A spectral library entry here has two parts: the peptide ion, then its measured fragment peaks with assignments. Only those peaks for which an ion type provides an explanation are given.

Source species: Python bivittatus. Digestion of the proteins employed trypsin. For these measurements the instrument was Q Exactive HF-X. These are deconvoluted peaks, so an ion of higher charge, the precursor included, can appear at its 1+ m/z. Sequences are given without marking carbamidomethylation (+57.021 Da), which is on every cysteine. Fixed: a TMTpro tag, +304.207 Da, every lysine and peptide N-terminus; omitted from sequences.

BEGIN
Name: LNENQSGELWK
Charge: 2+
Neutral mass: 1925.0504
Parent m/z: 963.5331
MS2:
[305.214:143] tag ion;
[390.304:95] a(1);
[418.299:229] b(1);
[451.320:362] y(1);
[532.342:85] b(2);
[633.390:38] a(3);
[637.399:246] y(2);
[661.384:104] b(3);
[750.484:140] y(3);
[775.427:96] b(4);
[875.490:33] a(5);
[879.526:33] y(4);
[903.485:128] b(5);
[936.548:112] y(5);
[954.528:47] prec-H2O 2+;
[990.517:73] b(6);
[1023.580:129] y(6);
[1047.539:47] b(7);
[1148.585:34] a(8);
[1151.640:38] y(7);
[1159.555:33] b(8)-NH3;
[1176.582:231] b(8);
[1265.682:64] y(8);
[1289.666:188] b(9);
[1447.748:36] a(10);
[1475.746:78] b(10);
[1508.769:76] y(10);
[1926.058:999] prec
END
Confidence: secure, 99%

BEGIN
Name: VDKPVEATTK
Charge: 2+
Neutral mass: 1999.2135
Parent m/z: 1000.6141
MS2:
[305.214:57] tag ion;
[376.287:19] a(1);
[404.283:59] b(1);
[451.320:69] y(1);
[519.310:115] b(2);
[552.367:46] y(2);
[653.415:42] y(3);
[724.452:52] y(4);
[853.494:35] y(5);
[923.617:25] a(3);
[951.612:114] b(3);
[1031.604:11] y(7)-H2O;
[1049.615:125] y(7);
[1119.738:12] a(5);
[1147.731:36] b(5);
[1276.775:55] b(6);
[1347.812:35] b(7);
[1448.859:18] b(8);
[1481.917:167] y(8);
[1531.896:10] b(9)-H2O;
[1549.908:19] b(9);
[1596.943:52] y(9);
[2000.218:999] prec
END
Confidence: secure, 99%